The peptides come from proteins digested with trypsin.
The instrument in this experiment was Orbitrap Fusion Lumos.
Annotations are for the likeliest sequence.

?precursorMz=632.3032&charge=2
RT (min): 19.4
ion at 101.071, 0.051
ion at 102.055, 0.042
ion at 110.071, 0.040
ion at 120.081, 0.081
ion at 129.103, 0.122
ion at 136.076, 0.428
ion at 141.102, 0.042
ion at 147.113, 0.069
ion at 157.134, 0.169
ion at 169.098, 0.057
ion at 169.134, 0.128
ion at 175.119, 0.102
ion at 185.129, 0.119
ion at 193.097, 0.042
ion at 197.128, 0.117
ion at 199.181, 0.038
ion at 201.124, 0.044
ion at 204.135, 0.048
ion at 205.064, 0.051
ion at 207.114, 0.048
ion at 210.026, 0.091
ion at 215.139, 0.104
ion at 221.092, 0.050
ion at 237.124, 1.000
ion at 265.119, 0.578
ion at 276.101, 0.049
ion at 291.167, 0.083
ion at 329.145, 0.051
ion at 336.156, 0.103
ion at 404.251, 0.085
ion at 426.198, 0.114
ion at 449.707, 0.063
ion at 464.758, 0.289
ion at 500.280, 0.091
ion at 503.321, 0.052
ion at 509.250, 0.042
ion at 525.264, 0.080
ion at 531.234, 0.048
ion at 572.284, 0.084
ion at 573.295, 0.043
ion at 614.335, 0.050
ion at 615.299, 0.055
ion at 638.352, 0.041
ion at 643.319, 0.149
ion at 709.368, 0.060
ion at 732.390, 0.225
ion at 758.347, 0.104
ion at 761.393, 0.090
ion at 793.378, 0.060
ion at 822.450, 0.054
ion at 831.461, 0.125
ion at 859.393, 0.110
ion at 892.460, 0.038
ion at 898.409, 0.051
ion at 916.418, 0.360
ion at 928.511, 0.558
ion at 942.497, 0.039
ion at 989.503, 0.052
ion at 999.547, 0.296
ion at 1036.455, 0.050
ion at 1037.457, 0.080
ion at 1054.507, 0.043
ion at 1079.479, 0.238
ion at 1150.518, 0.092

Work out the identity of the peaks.
y1 +R (175.119); y4 +SFY (572.284); y5 +A (643.319); y6 +D (758.347); y7 +T (859.393); y8 +G (916.418); y9 +Y (1079.479); y10 +A (1150.518); b2 +LA (185.129); y8-H2O (898.409); y8-H2O++ (449.707); y9-H2O++ (531.234); a2 (157.134); immonium F (120.081); immonium Y (136.076)

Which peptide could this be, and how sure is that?
LAYGTDASFYR (confidence 99%)
Another precursor seems to contribute: TYAPVNDVLSGK (2+, m/z 632.33): y1 (147.113); y2 (204.135); b2 (265.119); y3 (291.167); b3 (336.156); y4 (404.251); y5 (503.321); y7 (732.390); y8 (831.461); y9 (928.511); y10 (999.547)